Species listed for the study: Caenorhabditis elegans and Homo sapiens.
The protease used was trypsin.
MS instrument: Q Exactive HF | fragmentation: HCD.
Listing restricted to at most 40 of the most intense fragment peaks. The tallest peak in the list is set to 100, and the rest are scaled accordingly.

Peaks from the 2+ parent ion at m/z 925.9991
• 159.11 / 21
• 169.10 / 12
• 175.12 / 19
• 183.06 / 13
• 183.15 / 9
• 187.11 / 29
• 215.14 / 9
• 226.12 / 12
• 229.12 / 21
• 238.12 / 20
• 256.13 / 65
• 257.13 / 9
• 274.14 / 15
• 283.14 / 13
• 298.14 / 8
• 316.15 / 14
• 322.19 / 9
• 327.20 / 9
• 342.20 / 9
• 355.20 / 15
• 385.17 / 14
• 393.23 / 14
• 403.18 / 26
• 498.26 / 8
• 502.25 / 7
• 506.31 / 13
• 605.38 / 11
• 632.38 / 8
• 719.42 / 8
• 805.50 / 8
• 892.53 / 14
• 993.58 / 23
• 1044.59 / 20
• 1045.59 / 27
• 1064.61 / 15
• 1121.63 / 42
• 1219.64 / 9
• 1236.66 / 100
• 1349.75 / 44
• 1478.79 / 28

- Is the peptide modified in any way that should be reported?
  Affirmative: deamidation on N7.

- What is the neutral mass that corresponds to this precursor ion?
  Mass (neutral) 1849.984 Da, computed as (m/z − 1.00728) × 2.

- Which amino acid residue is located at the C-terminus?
  Arginine (R).

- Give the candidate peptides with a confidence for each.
  - VSSVELN(deam)GATSSIVLAFR, 99%

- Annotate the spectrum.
  175.12: y1, 322.19: y2, 393.23: y3, 506.31: y4, 605.38: y5, 805.50: y7, 892.53: y8, 993.58: y9, 1064.61: y10, 1121.63: y11, 1236.66: y12, 1349.75: y13, 1478.79: y14, 187.11: b2, 274.14: b3, 502.25: b5, 1219.64: y12-17, 169.10: b2-18, 256.13: b3-18, 355.20: b4-18, 159.11: a2, 229.12: internal VE, 298.14: internal SVE-18, 316.15: internal SVE, 342.20: internal VEL, 403.18: internal SSVE